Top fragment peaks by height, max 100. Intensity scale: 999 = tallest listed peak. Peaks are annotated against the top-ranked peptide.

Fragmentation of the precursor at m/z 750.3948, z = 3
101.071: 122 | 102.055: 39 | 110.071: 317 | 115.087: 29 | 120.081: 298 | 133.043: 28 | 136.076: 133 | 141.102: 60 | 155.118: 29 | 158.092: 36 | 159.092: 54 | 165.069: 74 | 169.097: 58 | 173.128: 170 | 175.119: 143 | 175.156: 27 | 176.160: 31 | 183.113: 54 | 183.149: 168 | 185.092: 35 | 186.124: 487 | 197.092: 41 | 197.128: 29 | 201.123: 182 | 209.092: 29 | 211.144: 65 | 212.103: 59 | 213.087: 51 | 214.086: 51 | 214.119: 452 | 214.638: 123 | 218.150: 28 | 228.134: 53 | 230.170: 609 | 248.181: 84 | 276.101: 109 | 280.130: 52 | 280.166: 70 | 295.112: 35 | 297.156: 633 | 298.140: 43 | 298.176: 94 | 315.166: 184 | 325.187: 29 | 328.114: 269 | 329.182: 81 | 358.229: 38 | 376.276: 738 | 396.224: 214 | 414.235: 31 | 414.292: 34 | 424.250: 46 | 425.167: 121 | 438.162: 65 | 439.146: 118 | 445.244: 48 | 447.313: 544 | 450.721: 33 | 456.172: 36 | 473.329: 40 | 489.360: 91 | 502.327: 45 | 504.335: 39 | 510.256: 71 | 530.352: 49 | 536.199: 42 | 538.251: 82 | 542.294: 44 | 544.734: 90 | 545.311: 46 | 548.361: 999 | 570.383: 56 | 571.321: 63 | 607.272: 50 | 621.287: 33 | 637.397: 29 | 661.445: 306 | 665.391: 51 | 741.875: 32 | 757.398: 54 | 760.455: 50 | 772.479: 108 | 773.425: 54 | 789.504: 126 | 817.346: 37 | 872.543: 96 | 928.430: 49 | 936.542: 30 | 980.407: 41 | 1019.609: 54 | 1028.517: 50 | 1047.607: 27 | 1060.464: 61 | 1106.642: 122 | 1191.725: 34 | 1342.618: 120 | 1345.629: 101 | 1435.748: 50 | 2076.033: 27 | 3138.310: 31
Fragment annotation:
y1 +K(tmt) 376.276
y2 +A 447.313
y3 +T 548.361
y4 +L 661.445
y5 +Q 789.504
y6 +M(ox) 936.542
b2 +NV 214.119
b3 +T 315.166
b4 +V 414.235
b5 +Q 542.294
y3-H2O 530.352
y5-NH3 772.479
y6-CH4SO 872.543
y7-CH4SO 1019.609
y8-CH4SO 1106.642
b2-NH3 197.092
b3-H2O 297.156
b3-NH3 298.140
b4-H2O 396.224
a2 186.124
int VT-CO 173.128
int VT-H2O 183.113
int PI-CO 183.149
int PD-CO 185.092
int VT 201.123
int PI 211.144
int PD 213.087
int VQ 228.134
int M(ox)Q 276.101
int PIS-H2O 280.166
int FM(ox) 295.112
int PIS 298.176
int VQP 325.187
int PDD 328.114
int TVQ 329.182
int PDDP 425.167
int PISF 445.244
int QPDD 456.172
int PDDPI 538.251
imm. Q 101.071
imm. F 120.081
tag ion 230.170
Peptide call: NVTVQPDDPISFM(ox)QLTAK(tmt) (prob. 90%)
PTMs: oxidation on M13 and a TMT 6/10/11-plex tag on K18 | Chemical formula: C96[13C]4H162N23[15N]O32S | Calculated monoisotopic mass: 2248.1612 Da | Precursor mass error: +0.6 ppm | Explained intensity: 70% | Cleavages seen: 10 of 17 | From protein: Coatomer subunit beta (COPB1, P53618) | Location: 662-679 | Organism: Homo sapiens | Measured neutral mass: 2248.163 Da | Order not fixed by the main ion series: N1-V2, P6-F12

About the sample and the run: Organism: Homo sapiens. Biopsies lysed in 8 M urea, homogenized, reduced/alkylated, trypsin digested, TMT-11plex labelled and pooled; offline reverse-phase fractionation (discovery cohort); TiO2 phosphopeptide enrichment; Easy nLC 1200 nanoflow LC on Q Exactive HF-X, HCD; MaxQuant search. Sample details: material: esophageal biopsy; multiplexed: Barrett's esophagus, paired adjacent normal and non-Barrett's control biopsies. The digest was prepared with trypsin. The instrument in this experiment was Q Exactive HF-X. Peaks come from MaxQuant's processed lists, in which most multiply charged fragments are given as 1+.